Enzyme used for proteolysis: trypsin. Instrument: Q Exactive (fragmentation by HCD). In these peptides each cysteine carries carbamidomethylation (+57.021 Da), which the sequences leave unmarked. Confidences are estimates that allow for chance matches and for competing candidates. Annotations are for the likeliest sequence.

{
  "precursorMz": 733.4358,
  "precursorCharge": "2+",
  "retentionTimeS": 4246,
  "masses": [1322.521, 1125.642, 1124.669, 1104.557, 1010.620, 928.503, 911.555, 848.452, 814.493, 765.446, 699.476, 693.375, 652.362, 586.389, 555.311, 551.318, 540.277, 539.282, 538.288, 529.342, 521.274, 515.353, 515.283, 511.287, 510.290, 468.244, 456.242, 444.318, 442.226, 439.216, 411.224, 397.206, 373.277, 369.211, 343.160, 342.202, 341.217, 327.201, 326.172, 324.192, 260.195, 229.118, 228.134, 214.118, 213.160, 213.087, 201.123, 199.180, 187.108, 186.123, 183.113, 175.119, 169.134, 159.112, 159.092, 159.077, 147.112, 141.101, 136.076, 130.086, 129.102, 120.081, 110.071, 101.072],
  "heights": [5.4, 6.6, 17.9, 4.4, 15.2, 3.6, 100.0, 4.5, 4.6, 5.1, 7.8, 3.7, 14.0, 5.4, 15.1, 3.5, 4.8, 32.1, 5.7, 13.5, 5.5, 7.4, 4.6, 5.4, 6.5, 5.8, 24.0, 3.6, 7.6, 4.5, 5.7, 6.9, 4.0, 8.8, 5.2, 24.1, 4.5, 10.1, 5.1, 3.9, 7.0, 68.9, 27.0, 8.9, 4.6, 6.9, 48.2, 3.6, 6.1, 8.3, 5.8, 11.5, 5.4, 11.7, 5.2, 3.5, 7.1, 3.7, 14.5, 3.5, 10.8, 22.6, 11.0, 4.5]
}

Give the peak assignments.
147.112 y1 +K
260.195 y2 +L
373.277 y3 +I
444.318 y4 +A
515.353 y5 +A
586.389 y6 +A
699.476 y7 +L
814.493 y8 +D
911.555 y9 +P
1010.620 y10 +V
1124.669 y11 +N
229.118 b2 +DL
342.202 b3 +L
456.242 b4 +N
555.311 b5 +V
652.362 b6 +P
129.102 y1-H2O
130.086 y1-NH3
324.192 b3-H2O
439.216 b4-NH3
538.288 b5-NH3
201.123 a2
186.123 internal NV-CO
213.087 internal PD
214.118 internal NV
228.134 internal LN
326.172 internal PDL
327.201 internal LNV
341.217 internal LLN
397.206 internal PDLA
468.244 internal PDLAA
539.282 internal PDLAAA

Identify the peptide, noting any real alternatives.
DLLNVPDLAAAILK (prob. 99%)

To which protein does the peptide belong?
Glutamine--fructose-6-phosphate aminotransferase [isomerizing] (glmS, E6MEZ2, Pseudoramibacter alactolyticus), residues 435 to 448.

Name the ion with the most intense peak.
mz=911.555; ion=y9; description=the last 9 residues (PDLAAAILK), charge 1+